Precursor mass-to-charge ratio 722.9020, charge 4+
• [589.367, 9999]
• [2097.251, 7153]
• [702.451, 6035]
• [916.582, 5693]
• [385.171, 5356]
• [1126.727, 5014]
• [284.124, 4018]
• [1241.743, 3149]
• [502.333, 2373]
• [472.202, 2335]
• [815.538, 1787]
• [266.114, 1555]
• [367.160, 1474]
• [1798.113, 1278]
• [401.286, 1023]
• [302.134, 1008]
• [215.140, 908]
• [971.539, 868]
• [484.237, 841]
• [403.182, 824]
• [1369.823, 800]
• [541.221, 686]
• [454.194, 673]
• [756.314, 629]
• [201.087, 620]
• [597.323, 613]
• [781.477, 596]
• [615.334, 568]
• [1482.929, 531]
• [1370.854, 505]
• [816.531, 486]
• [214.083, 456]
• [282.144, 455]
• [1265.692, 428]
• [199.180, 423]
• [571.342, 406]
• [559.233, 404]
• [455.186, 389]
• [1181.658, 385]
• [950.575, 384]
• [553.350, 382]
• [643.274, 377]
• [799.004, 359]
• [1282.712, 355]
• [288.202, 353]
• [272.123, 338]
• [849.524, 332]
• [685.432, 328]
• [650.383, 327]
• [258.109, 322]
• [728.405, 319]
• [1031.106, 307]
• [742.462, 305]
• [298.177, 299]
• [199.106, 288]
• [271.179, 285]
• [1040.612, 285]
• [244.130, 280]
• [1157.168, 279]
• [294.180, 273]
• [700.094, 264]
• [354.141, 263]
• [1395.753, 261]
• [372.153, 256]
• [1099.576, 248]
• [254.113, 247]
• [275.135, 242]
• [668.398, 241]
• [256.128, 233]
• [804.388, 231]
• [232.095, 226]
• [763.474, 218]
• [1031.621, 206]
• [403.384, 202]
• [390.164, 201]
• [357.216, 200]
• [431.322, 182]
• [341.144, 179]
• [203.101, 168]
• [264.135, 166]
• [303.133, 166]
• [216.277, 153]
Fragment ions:
| m/z | ion |
|---|---|
| 288.202 | y2 +LR |
| 401.286 | y3 +I |
| 502.333 | y4 +T |
| 589.367 | y5 +S |
| 702.451 | y6 +L |
| 815.538 | y7 +L |
| 916.582 | y8 +T |
| 1126.727 | y10 +PI |
| 1241.743 | y11 +D |
| 685.432 | y12²⁺ +K |
| 1482.929 | y13 +I |
| 1798.113 | y16 +TTI |
| 2097.251 | y19 +PTT |
| 201.087 | b2 +(ac)-AS |
| 302.134 | b3 +T |
| 403.182 | b4 +T |
| 271.179 | y2-NH3 |
| 1040.612 | y19-NH3²⁺ |
| 284.124 | b3-H2O |
| 385.171 | b4-H2O |
| 472.202 | b5-H2O |
| 559.233 | b6-H2O |
| 199.106 | internal-PT |
| 203.101 | internal-TT |
| 214.083 | internal-SSG-H2O |
| 215.140 | internal-TI |
| 232.095 | internal-SSG |
| 244.130 | internal-KD |
| 615.334 | internal-PTTTTI |
Matches:
1. (ac)-ASTTSSSGAPTTTTIIKDPITLLSTILR (prob. 99%)
Chemical formula: C125H218N32O45
Monoisotopic mass: 2887.5754 Da
Intensity explained: 74%
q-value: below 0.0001
Source protein: CMP/dCMP-type deaminase domain-containing protein (SMACR_00718, A0A8S9A6B5)
Residues: 2-29
Taxon: Sordaria macrospora
Precursor neutral mass: 2887.579 Da

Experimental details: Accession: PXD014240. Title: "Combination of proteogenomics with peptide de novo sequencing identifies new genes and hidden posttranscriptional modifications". The biological source of the sample is Sordaria macrospora. The sample: strain: R19027 (wild type); genotype: wild type; genome: PRJNA391581; material: mycelium; time: 7 days; medium: BMM liquid medium; method: trypsin digestion, pH 8. Digested with trypsin.